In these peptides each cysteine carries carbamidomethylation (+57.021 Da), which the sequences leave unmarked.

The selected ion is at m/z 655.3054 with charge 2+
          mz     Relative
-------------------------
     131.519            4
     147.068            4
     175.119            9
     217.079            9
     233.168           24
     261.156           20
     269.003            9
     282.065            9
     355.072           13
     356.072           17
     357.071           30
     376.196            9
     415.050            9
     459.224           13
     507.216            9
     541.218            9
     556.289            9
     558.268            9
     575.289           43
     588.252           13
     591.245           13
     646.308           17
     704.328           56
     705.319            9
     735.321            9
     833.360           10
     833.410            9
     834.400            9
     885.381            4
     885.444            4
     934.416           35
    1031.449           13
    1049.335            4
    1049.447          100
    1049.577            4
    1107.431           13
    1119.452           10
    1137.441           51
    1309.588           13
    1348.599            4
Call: FIDTEEGGSQAR 99%
Error: +1.3 ppm | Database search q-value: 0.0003 | Order taken from the database: F1-I2, G7-A11
Fragment ions:
175.119  y1
217.079  int. DT
233.168  a2
261.156  b2
459.224  b4-H2O
558.268  y6-NH3
575.289  y6
646.308  precursor-H2O^2
704.328  y7
735.321  b6
833.360  y8
934.416  y9
1031.449  y10-H2O
1049.447  y10

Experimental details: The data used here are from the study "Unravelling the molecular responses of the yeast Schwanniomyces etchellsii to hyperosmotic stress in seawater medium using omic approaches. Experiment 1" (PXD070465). Experimental condition: organism: Schwanniomyces etchellsii; strain: CECT 11406; material: yeast cells. enzyme=trypsin. Spectra from TripleTOF 6600+.